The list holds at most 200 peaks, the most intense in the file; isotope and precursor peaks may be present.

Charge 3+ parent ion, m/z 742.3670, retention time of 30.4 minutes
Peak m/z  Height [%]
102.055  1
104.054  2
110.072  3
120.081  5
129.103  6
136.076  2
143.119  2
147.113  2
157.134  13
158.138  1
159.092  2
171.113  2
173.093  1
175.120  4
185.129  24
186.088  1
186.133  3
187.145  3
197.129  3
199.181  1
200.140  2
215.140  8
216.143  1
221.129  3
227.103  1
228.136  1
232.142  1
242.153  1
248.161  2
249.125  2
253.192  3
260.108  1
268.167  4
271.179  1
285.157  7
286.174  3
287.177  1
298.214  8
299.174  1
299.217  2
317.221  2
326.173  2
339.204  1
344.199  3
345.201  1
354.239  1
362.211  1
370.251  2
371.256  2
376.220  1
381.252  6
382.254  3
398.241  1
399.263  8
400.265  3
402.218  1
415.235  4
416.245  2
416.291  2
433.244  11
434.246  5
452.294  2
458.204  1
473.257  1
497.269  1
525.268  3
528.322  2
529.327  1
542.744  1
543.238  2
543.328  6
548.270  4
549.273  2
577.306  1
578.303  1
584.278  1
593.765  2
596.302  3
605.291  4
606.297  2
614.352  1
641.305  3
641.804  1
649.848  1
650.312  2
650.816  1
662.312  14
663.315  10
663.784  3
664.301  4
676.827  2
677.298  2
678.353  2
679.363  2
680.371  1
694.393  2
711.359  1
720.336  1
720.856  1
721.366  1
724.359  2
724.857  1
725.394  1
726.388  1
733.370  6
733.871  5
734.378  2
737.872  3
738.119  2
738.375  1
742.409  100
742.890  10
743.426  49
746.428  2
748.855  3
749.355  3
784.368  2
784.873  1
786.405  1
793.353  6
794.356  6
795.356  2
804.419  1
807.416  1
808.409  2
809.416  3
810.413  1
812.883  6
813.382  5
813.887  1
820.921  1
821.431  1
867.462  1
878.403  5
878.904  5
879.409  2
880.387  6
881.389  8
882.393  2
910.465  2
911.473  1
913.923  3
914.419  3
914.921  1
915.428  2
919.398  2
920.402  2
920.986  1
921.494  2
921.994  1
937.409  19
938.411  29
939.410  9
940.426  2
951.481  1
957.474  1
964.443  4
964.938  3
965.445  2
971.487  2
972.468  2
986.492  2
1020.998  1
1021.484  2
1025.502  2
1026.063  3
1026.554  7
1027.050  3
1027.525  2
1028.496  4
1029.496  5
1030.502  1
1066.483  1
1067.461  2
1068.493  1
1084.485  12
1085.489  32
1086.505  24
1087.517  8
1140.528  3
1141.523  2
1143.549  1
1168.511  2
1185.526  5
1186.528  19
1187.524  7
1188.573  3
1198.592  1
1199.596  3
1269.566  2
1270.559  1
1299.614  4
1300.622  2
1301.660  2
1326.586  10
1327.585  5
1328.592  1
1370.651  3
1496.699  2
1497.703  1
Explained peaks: y_1+ at 175.12, y_5+ at 694.39, y_6+ at 809.42, y_7+ at 910.47, y_8+ at 1025.50, y_9+ at 1140.53, y_10+ at 1269.57, y_11+ at 1326.59, y_12++ at 720.34, y_13+ at 1496.70, y_13++ at 748.86, y_14++ at 784.37, y_15++ at 812.88, y_16++ at 878.40, y_17++ at 913.92, y_18++ at 964.44, y_19++ at 1021.00, b_2+ at 185.13, b_3+ at 298.21, b_4+ at 399.26, y_2-NH3+ at 271.18, y_3-NH3++ at 200.14, b_4-H2O+ at 381.25, b_5-H2O+ at 452.29, a_2+ at 157.13, GAG internal at 186.09, GIG internal at 228.14, AGI internal at 242.15, AMG internal at 260.11, GAGI internal at 299.17, immonium E at 102.06, immonium M at 104.05, immonium Y at 136.08, a_2+ isotope at 158.14, b_2+ isotope at 186.13, b_3+ isotope at 299.22, b_4-H2O+ isotope at 382.25, b_4+ isotope at 400.27, y_13++ isotope at 749.36, y_14++ isotope at 784.87, y_6+ isotope at 810.41, y_15++ isotope at 813.38, y_15++ 2nd isotope at 813.89, y_16++ isotope at 878.90, y_16++ 2nd isotope at 879.41, y_7+ isotope at 911.47, y_17++ isotope at 914.42, y_17++ 2nd isotope at 914.92, y_17++ 3rd isotope at 915.43, y_18++ isotope at 964.94, y_18++ 2nd isotope at 965.45, y_9+ isotope at 1141.52, y_10+ isotope at 1270.56, y_11+ isotope at 1327.59, y_11+ 2nd isotope at 1328.59, y_13+ isotope at 1497.70
Leading candidate: ALITAMGAGIGEDDTDYDKLR
Confidence in the match: 0.99
Close rivals: none
Modified residues: none
Chemical formula: C94H153N25O35S
Precursor mass error: +4.9 ppm
Share of listed intensity explained: 22%
Backbone bonds with an ion: 16 of 20
Organism: Nitratidesulfovibrio vulgaris
Measured neutral mass: 2224.079 Da
Order not fixed by the main ion series: A1-L2, Y17-L20

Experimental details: Species in the dataset: Nitratidesulfovibrio vulgaris str. Hildenborough and Methanococcus maripaludis S2. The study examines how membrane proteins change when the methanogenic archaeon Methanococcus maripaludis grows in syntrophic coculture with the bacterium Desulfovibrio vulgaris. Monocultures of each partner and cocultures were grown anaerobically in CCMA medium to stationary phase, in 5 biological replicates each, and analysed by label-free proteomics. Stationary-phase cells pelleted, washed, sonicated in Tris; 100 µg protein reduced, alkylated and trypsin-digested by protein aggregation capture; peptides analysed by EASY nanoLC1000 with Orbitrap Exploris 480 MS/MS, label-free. Experimental condition: material: whole cells; medium: CCMA medium, anaerobic, 37 °C; time: stationary phase. Protein cleavage by trypsin. MS instrument: Orbitrap Exploris 480 | fragmentation: HCD.